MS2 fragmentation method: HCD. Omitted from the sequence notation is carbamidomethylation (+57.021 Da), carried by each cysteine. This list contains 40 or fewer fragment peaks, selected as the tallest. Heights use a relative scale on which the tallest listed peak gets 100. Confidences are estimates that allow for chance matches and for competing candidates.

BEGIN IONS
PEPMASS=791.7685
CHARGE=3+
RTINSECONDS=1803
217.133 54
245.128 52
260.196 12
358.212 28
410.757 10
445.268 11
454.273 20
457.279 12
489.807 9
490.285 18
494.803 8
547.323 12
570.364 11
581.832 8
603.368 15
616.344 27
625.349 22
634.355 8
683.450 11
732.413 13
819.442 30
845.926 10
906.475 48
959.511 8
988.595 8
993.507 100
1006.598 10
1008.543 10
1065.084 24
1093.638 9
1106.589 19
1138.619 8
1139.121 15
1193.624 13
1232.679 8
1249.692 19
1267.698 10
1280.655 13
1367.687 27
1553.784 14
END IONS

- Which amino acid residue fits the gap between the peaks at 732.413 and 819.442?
  Gap of 87.029 observed, consistent with residue mass 87.032 for serine (S).

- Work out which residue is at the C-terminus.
  Lysine, K.

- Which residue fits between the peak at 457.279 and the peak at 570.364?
  The peaks are 113.085 apart, matching leucine or isoleucine (L/I) with residue mass 113.084.

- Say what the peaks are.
  217.133,a2
245.128,b2
260.196,y2
358.212,b3
410.757,b7^2
445.268,b8-H2O^2
454.273,b8^2
457.279,b4
490.285,y4
494.803,b9-H2O^2
547.323,b10^2
570.364,b5
581.832,b11-H2O^2
603.368,y5
625.349,b12-H2O^2
634.355,b12^2
683.450,b6
732.413,y6
819.442,y7
845.926,y16^2
906.475,y8
988.595,b9-H2O
993.507,y9
1006.598,b9
1008.543,y19^2
1065.084,y20^2
1093.638,b10
1106.589,y10
1138.619,y21^2
1139.121,y21^2 M+1
1193.624,y11
1249.692,b12-H2O
1267.698,b12
1280.655,y12
1367.687,y13
1553.784,y15

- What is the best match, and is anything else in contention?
  PFLVLLHSVSSSLSSSELTELK (0.99)

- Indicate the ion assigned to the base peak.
  The peak at m/z 993.507 comes from y9, that is, the last 9 residues (SSSELTELK), charge 1+.

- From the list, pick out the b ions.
  b2, b3, b4, b5, b6, b7, b8, b9, b10 and b12.